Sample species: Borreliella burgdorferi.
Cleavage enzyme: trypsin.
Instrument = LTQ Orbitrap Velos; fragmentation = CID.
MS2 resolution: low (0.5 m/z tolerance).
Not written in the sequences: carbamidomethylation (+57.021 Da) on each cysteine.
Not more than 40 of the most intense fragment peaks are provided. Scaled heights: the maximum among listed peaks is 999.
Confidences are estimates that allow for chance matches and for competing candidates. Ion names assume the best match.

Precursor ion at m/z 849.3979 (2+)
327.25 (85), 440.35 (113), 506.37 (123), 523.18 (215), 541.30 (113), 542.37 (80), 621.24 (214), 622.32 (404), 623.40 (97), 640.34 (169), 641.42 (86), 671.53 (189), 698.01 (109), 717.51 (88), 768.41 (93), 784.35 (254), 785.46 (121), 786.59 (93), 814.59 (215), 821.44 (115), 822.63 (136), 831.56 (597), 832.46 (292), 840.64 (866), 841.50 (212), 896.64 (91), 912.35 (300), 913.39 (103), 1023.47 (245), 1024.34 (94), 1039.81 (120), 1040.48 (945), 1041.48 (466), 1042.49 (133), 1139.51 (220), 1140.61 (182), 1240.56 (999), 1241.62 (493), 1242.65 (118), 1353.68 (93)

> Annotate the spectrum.
506.37 -> y5, 621.24 -> y6, 784.35 -> y7, 912.35 -> y8, 1040.48 -> y9, 1139.51 -> y10, 1240.56 -> y11, 1353.68 -> y12, 1023.47 -> y9-NH3, 327.25 -> b3-H2O, 440.35 -> b4-H2O, 541.30 -> b5-H2O, 640.34 -> b6-H2O, 768.41 -> b7-H2O, 840.64 -> parent-H2O++, 641.42 -> b6-H2O iso1, 785.46 -> y7 iso1, 913.39 -> y8 iso1, 1024.34 -> y9-NH3 iso1, 1041.48 -> y9 iso1, 1140.61 -> y10 iso1, 1241.62 -> y11 iso1

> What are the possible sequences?
ENTITVQQYDSNGTK [confident]

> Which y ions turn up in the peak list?
y5, y6, y7, y8, y9, y10, y11 and y12.

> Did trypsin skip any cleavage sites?
No, none.